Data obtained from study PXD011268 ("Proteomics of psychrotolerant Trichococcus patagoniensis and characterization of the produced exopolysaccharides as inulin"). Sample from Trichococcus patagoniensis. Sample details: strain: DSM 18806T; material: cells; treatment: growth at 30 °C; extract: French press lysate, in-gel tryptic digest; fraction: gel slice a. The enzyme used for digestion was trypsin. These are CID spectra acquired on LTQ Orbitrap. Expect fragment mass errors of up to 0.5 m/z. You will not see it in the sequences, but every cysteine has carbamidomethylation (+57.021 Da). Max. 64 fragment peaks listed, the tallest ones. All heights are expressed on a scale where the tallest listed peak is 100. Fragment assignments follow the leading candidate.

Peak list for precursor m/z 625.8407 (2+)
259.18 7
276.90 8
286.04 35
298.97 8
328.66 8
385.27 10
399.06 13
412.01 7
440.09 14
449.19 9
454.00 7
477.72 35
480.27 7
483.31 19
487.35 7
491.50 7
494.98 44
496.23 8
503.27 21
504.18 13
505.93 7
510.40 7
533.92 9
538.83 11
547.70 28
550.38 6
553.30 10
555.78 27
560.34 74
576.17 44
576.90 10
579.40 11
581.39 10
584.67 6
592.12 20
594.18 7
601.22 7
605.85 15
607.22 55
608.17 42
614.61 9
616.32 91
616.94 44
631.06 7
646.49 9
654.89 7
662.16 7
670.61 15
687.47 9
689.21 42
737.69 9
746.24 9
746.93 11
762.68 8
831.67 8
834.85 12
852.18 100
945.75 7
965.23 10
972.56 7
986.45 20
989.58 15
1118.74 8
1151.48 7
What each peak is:
- y4, 503.27
- y5, 560.34
- y6, 689.21
- y7, 852.18
- y8, 965.23
- y8²⁺, 483.31
- y9²⁺, 547.70
- y10, 1151.48
- y10²⁺, 576.17
- b3, 286.04
- b4, 399.06
- b10²⁺ or y9-H2O²⁺, 538.83
- precursor-H2O²⁺, 616.94
Sequences that fit:
1) VGEIYEGTVKR (0.99)
Elemental formula: C55H91N15O18
Calculated monoisotopic mass: 1249.6667 Da
Cleavages seen: 7 of 10
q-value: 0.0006
Measured neutral mass: 1249.667 Da
Stretches of unproven order: T8-R11